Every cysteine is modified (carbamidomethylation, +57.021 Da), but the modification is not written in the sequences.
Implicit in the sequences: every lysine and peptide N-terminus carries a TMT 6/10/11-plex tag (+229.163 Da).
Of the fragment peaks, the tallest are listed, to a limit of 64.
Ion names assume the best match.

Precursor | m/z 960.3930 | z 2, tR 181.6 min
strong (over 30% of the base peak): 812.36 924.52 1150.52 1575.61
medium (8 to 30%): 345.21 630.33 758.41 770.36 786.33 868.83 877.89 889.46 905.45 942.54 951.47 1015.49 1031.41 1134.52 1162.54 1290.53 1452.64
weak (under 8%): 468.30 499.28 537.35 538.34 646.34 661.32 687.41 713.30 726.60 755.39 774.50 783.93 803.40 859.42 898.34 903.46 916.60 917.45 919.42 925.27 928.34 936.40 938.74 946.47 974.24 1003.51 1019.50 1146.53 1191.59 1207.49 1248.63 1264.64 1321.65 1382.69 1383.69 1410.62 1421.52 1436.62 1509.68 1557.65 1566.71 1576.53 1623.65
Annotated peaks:
| m/z | ion |
|---|---|
| 468.30 | y5 |
| 713.30 | y8 |
| 770.36 | y9 |
| 1031.41 | y12 |
| 1162.54 | y13 |
| 1290.53 | y15 |
| 1421.52 | y16 |
| 1575.61 | y18 |
| 345.21 | b1 |
| 499.28 | b3 |
| 630.33 | b4 |
| 687.41 | b5 |
| 758.41 | b6 |
| 889.46 | b7 |
| 946.47 | b8 |
| 1003.51 | b9 |
| 1150.52 | b10 |
| 1207.49 | b11 |
| 1264.64 | b12 |
| 1321.65 | b13 |
| 1452.64 | b14 |
| 1509.68 | b15 |
| 1566.71 | b16 |
| 1623.65 | b17 |
| 1557.65 | y18-H2O |
| 951.47 | precursor-H2O²⁺ |
| 1576.53 | y18 isotope |
Interpretation: DPGMGAMGGM(ox)GGGMGGGMF (high, 98%)
Mods: oxidation on M10 | Monoisotopic mass: 1918.7707 Da | Backbone bonds with an ion: 16 of 18 | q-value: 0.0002 | Protein: 60 kDa heat shock protein, mitochondrial (HSPD1, P10809) | Protein's organism: Homo sapiens | Precursor neutral mass: 1918.771 Da | Order not shown by the fragments: P2-G3, M18-F19

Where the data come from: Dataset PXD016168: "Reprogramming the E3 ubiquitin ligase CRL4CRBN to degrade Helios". Sample source (organism): Homo sapiens. Sample details: run type: fraction series; strain: Jurkat; material: cells; health: T-cell acute lymphoblastic leukemia cell line; time: 4 hours; tmt channels: vehicle (DMSO) x3, ALV1 1 µM, ALV2 1 µM; fraction: 22. Protease used: trypsin. Instrument used: Orbitrap Fusion Lumos. Fragmentation used: CID. Fragment tolerance: 0.5 m/z.